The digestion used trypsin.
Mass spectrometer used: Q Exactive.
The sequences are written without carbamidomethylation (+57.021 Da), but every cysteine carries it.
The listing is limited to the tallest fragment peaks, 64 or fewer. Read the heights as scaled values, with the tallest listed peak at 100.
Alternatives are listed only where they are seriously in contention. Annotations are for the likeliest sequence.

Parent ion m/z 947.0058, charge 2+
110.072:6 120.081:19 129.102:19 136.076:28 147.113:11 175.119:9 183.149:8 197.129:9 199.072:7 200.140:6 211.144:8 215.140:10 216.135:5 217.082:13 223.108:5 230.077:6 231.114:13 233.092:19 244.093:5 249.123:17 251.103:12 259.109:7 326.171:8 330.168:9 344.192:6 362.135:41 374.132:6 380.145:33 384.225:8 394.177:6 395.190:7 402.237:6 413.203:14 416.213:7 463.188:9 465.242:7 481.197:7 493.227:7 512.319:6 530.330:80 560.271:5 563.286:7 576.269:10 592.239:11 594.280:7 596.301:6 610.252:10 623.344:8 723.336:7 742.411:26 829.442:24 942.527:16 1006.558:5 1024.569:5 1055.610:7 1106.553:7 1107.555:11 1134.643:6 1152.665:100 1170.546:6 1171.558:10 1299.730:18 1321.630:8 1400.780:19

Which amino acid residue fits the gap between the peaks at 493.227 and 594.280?
Observed 101.053, residue mass 101.048, matched to threonine (T).

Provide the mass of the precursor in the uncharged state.
The expression (m/z − 1.00728) × 2 evaluates to 1891.997 Da.

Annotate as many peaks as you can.
  147.113 y1
  530.330 y5
  742.411 y7
  829.442 y8
  942.527 y9
  1055.610 y10
  1152.665 y11
  1299.730 y12
  1400.780 y13
  251.103 b2
  380.145 b3
  493.227 b4
  594.280 b5
  129.102 y1-H2O
  512.319 y5-H2O
  1134.643 y11-H2O
  233.092 b2-H2O
  362.135 b3-H2O
  576.269 b5-H2O
  723.336 b6-H2O
  223.108 a2
  183.149 PI-CO internal
  197.129 IT-H2O internal
  199.072 SE-H2O internal
  211.144 PI internal
  215.140 IT internal
  216.135 SK internal
  217.082 SE internal
  231.114 TF-H2O internal
  249.123 TF internal
  330.168 SEI internal
  384.225 PASK internal
  413.203 LSPD internal
  596.301 PDPASK internal
  623.344 PILSPD internal
  120.081 Imm-F
  136.076 Imm-Y

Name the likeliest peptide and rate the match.
YSEITFPILSPDPASKK
How sure: high, 99%

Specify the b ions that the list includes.
b2, b3, b4 and b5.